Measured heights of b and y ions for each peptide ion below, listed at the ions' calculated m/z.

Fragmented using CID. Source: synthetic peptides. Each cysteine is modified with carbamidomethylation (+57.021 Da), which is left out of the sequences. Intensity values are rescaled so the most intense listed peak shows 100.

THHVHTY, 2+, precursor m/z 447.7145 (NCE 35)
(182.081,12)[y1]  (238.124,2)[b4^2]  (239.114,91)[b2]  (283.129,43)[y2]  (306.654,9)[b5^2]  (328.661,2)[y5^2]  (357.178,76)[b6^2]  (376.173,18)[b3]
(397.191,20)[y6^2]  (420.188,22)[y3]  (475.241,13)[b4]  (519.256,13)[y4]  (612.300,35)[b5]  (656.315,100)[y5]  (713.348,5)[b6]

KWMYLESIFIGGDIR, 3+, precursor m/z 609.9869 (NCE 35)
(288.203,6)[y2]  (315.682,5)[y6^2]  (389.216,10)[y7^2]  (403.230,4)[y3]  (446.222,4)[b3]  (460.251,34)[y4]  (469.726,4)[b7^2]  (489.274,2)[y9^2]
(517.273,100)[y5]  (526.268,7)[b8^2]  (553.796,3)[y10^2]  (599.802,23)[b9^2]  (630.357,20)[y6]  (656.344,57)[b10^2]  (684.855,33)[b11^2]  (713.365,5)[b12^2]
(722.369,3)[b5]  (770.879,4)[b13^2]  (777.425,25)[y7]  (827.421,5)[b14^2]  (850.429,2)[y14^2]  (851.412,3)[b6]  (938.444,3)[b7]  (1051.528,7)[b8]
(1198.597,6)[b9]

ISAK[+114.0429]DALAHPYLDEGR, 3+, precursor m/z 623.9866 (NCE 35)
(201.123,5)[b2]  (232.140,14)[y2]  (315.166,2)[b5^2]  (361.183,28)[y3]  (425.209,34)[y7^2]  (476.210,6)[y4]  (493.738,15)[y8^2]  (511.275,18)[b9^2]
(514.298,15)[b4]  (529.257,9)[y9^2]  (559.801,3)[b10^2]  (589.294,25)[y5]  (629.325,2)[b5]  (641.333,3)[b11^2]  (678.831,45)[y12^2]  (697.875,5)[b12^2]
(700.362,5)[b6]  (752.357,8)[y6]  (755.388,32)[b13^2]  (799.900,29)[y13^2]  (813.446,8)[b7]  (819.910,18)[b14^2]  (835.418,100)[y14^2]  (848.420,5)[b15^2]
(849.410,71)[y7]  (878.934,51)[y15^2]  (884.484,25)[b8]  (986.469,6)[y8]  (1021.543,12)[b9]  (1057.506,3)[y9]

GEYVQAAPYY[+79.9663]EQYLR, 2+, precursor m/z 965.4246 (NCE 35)
(350.135,4)[b3]  (449.203,3)[b4]  (451.266,1)[y3]  (577.262,3)[b5]  (579.325,2)[y4]  (606.260,5)[y8^2]  (648.299,10)[b6]  (708.367,3)[y5]
(719.336,32)[b7]  (741.327,6)[y11^2]  (790.861,5)[y12^2]  (816.389,1)[b8]  (872.393,3)[y13^2]  (951.397,3)[y6]  (1114.460,2)[y7]  (1211.513,100)[y8]
(1222.482,2)[b10]  (1282.550,36)[y9]  (1353.588,16)[y10]  (1481.646,1)[y11]  (1755.730,1)[b14]

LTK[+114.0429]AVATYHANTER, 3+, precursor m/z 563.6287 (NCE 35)
(175.119,3)[y1]  (215.139,8)[b2]  (314.195,6)[b5^2]  (364.178,33)[y6^2]  (405.209,3)[y3]  (445.709,13)[y7^2]  (457.277,25)[b3]  (496.233,24)[y8^2]
(519.252,22)[y4]  (528.314,16)[b4]  (531.752,59)[y9^2]  (550.298,13)[b9^2]  (581.286,44)[y10^2]  (585.817,5)[b10^2]  (590.289,43)[y5]  (616.805,100)[y11^2]
(627.382,10)[b5]  (698.420,5)[b6]  (727.348,24)[y6]  (737.873,94)[y12^2]  (757.884,8)[b13^2]  (788.397,35)[y13^2]  (799.467,3)[b7]  (890.411,6)[y7]
(962.531,5)[b8]  (991.459,3)[y8]  (1062.496,6)[y9]  (1161.565,2)[y10]

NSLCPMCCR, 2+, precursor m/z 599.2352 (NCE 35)
(202.082,4)[b2]  (315.166,22)[b3]  (335.150,5)[y2]  (362.140,2)[y5^2]  (442.156,12)[y6^2]  (475.197,30)[b4]  (495.180,6)[y3]  (498.698,23)[y7^2]
(542.214,6)[y8^2]  (626.221,1)[y4]  (703.290,3)[b6]  (723.273,100)[y5]  (863.321,2)[b7]  (883.304,58)[y6]  (996.388,8)[y7]  (1023.352,1)[b8]

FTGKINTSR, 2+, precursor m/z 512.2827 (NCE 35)
(175.119,6)[y1]  (249.123,12)[b2]  (262.151,3)[y2]  (359.714,12)[y6^2]  (363.199,6)[y3]  (388.225,94)[y7^2]  (434.240,12)[b4]  (438.749,66)[y8^2]
(477.242,53)[y4]  (547.324,19)[b5]  (590.326,100)[y5]  (661.367,6)[b6]  (718.421,9)[y6]  (775.442,72)[y7]  (849.446,6)[b8]  (876.490,6)[y8]